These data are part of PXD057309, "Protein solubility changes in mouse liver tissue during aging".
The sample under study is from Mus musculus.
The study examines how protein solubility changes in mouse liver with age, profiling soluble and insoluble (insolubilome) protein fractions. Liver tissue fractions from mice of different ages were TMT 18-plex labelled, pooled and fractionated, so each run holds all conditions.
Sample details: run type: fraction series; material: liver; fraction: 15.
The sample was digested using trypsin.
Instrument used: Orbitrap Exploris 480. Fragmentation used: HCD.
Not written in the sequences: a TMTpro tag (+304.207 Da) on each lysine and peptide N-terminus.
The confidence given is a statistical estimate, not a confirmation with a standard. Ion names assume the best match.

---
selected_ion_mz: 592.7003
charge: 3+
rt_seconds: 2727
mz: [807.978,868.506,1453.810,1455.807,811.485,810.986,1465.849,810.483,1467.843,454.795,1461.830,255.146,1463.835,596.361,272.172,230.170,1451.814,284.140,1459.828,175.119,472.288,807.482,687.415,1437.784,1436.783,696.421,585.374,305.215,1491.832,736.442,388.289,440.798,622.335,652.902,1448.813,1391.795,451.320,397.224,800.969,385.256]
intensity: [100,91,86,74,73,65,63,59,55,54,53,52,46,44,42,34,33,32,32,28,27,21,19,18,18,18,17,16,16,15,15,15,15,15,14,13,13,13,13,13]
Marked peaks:
175.12  y1
272.17  y2
385.26  y3
472.29  y4
585.37  y5
868.51  y7
454.80  b3(2+)
596.36  b5(2+)
652.90  b6(2+)
696.42  b7(2+)
255.15  y2-NH3
687.42  b7-H2O(2+)
397.22  internal-PWI
305.22  tag ion
Potential peptides:
1. GNKPWISLPR | very strong
Mods: only the fixed ones
Chemical formula: C70[13C]14H136N18[15N]4O19
Calculated mass: 1775.0703 Da
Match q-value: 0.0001
Precursor neutral mass: 1775.079 Da